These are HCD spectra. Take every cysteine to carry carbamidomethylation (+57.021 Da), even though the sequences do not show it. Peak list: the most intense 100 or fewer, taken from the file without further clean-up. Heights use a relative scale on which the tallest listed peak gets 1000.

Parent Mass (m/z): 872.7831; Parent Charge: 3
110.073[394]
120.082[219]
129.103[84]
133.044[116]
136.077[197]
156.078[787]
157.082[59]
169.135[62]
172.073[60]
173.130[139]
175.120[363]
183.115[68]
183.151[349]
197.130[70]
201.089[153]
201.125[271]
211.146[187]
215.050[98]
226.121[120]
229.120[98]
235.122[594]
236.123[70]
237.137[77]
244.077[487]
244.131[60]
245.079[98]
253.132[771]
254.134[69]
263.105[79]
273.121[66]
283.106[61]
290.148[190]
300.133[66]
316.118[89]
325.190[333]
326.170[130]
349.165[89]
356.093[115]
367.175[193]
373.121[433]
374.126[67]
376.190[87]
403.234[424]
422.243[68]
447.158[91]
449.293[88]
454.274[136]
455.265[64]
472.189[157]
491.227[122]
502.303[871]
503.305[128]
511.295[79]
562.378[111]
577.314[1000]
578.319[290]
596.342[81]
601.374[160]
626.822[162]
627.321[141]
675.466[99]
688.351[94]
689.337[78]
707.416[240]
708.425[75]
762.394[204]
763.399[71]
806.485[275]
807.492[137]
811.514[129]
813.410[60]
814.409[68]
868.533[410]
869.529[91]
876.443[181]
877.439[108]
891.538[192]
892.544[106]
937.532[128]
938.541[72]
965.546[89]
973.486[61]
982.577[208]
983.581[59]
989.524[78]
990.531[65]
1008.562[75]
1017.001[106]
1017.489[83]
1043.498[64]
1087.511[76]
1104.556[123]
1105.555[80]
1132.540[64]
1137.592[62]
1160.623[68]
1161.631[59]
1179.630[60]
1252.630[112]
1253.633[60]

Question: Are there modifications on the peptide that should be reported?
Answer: Negative.

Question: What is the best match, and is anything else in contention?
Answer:
#1 PIDKGPVVMAEDFLDINGQPINPH - almost certain, 99%

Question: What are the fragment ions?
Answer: 156.08 (y1) | 253.13 (y2) | 367.18 (y3) | 577.31 (y5) | 762.39 (y7) | 876.44 (y8) | 989.52 (y9) | 1104.56 (y10) | 211.15 (b2) | 326.17 (b3) | 454.27 (b4) | 511.30 (b5) | 707.42 (b7) | 806.49 (b8) | 937.53 (b9) | 1008.56 (b10) | 1137.59 (b11) | 1252.63 (b12) | 626.82 (b12^2+) | 814.41 (b15^2+) | 235.12 (y2-18) | 349.17 (y3-18) | 688.35 (y6-17) | 1087.51 (y10-17) | 183.15 (a2) | 300.13 (int(NGQ)) | 316.12 (int(AED)) | 325.19 (int(PIN)) | 376.19 (int(DFL)) | 422.24 (int(PINP)) | 447.16 (int(MAED)) | 627.32 (int(PVVMAE)) | 110.07 (H immonium) | 120.08 (F immonium) | 157.08 (y1 13C) | 236.12 (y2-18 13C) | 254.13 (y2 13C) | 578.32 (y5 13C) | 708.43 (b7 13C) | 763.40 (y7 13C) | 807.49 (b8 13C) | 877.44 (y8 13C) | 938.54 (b9 13C) | 990.53 (y9 13C) | 1105.56 (y10 13C) | 1253.63 (b12 13C)